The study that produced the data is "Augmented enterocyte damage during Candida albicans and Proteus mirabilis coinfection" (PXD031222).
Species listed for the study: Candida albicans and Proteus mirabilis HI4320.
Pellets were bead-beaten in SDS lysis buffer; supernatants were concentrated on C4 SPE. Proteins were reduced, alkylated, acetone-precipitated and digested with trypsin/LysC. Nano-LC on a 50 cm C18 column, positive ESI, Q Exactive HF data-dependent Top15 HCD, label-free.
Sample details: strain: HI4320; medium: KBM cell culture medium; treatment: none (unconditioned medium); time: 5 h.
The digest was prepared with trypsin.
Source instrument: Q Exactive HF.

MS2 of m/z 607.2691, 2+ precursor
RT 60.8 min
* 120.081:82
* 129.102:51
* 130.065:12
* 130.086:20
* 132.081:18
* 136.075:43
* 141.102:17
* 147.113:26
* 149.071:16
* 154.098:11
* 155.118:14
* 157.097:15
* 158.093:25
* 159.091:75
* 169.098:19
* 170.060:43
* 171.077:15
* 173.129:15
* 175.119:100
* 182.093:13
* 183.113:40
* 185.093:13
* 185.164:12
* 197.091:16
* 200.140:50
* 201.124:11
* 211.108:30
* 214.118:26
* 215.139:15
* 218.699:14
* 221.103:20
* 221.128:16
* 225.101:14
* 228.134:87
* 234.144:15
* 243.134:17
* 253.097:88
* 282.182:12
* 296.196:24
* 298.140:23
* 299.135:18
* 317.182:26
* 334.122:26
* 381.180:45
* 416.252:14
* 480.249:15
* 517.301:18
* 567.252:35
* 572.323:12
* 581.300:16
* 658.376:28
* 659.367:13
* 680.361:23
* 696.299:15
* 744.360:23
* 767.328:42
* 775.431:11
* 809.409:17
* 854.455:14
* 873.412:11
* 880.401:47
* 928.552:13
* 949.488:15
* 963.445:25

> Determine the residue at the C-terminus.
That is arginine (R).

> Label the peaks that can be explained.
175.119 -> y1 +R, 567.252 -> y5, 696.299 -> y6 +E, 767.328 -> y7 +A, 880.401 -> y8 +I, 334.122 -> b2 +WM(+15.99), 158.093 -> y1-NH3, 136.075 -> imm(Y), 159.091 -> imm(W)

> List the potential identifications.
WM(+15.99)IAEGYGDR
Probability correct: 0.99
Probable second peptide in the scan: LNLEYTVM(+15.99)SK, charge 2, m/z 607.31; its peaks: 147.113 -> y1, 228.134 -> b2, 234.144 -> y2, 381.180 -> y3, 480.249 -> y4, 581.300 -> y5, 744.360 -> y6